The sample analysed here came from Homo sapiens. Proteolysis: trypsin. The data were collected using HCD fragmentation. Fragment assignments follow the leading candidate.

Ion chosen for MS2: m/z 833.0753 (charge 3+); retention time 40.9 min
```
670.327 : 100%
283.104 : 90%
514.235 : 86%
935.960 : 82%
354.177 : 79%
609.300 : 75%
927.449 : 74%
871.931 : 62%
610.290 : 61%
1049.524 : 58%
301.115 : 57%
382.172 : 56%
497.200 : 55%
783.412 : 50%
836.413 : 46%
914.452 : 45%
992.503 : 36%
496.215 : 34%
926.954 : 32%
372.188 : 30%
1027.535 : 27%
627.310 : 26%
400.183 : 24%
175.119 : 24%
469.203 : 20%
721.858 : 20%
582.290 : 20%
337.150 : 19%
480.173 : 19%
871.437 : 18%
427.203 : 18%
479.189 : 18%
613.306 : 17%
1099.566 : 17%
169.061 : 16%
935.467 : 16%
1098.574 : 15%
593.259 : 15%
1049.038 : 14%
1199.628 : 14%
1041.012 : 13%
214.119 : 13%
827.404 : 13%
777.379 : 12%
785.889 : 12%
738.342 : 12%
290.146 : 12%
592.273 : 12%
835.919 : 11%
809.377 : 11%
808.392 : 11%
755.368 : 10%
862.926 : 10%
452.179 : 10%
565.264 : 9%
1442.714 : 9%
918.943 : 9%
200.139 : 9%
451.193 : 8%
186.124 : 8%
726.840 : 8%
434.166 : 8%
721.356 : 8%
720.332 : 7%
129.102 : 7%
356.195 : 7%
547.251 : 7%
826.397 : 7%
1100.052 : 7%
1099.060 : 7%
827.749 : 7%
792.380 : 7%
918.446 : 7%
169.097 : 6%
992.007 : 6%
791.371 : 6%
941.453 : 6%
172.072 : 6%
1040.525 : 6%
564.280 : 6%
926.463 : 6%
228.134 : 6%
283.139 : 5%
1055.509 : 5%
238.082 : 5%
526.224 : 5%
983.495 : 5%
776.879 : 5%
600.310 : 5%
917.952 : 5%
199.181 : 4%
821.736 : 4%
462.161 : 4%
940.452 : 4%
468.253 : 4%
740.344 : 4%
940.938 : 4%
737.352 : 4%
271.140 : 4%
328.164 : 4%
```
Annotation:
175.119 → y1 +R
290.146 → y2 +D
427.203 → y3 +H
613.306 → y5 +VS
670.327 → y6 +G
783.412 → y7 +L
914.452 → y8 +M
1027.535 → y9 +L
1098.574 → y10 +A
1199.628 → y11 +T
600.310 → y11 2+
1442.714 → y14 +GGQ[Deamidated]
721.858 → y14 2+
785.889 → y15 2+ +Q
836.413 → y16 2+ +T
871.931 → y17 2+ +A
935.960 → y18 2+ +Q
992.503 → y19 2+ +I
1049.524 → y20 2+ +N
1099.060 → y21 2+ +V
301.115 → b3 +EGN
400.183 → b4 +V
627.310 → b6 +NI
755.368 → b7 +Q
826.397 → b8 +A
927.449 → b9 +T
1055.509 → b10 +Q
776.879 → y15-H2O 2+
777.379 → y15-NH3 2+
862.926 → y17-H2O 2+
926.954 → y18-H2O 2+
983.495 → y19-H2O 2+
1040.525 → y20-H2O 2+
1041.012 → y20-NH3 2+
169.061 → b2-H2O
283.104 → b3-H2O
382.172 → b4-H2O
496.215 → b5-H2O
497.200 → b5-NH3
609.300 → b6-H2O
610.290 → b6-NH3
737.352 → b7-H2O
738.342 → b7-NH3
808.392 → b8-H2O
809.377 → b8-NH3
372.188 → a4
827.404 → precursor-NH3 3+
172.072 → internal-GN
186.124 → internal-NV-CO
200.139 → internal-NI-CO
214.119 → internal-NV
228.134 → internal-NI
271.140 → internal-GNV
328.164 → internal-NVN
356.195 → internal-NIQ
1099.566 → y21 2+ 13C
Best candidate: EGNVNIQATQGGQ[Deamidated]TALMLGVSHDR (98%)
Modifications: deamidation on Q13; Chemical formula: C102H169N33O38S; Calculated mass: 2496.2027 Da; Intensity explained: 73%; Cleavages seen: 18 of 23; Protein match: KN motif and ankyrin repeat domain-containing protein 4 (KANK4, Q5T7N3); Protein positions: 885-908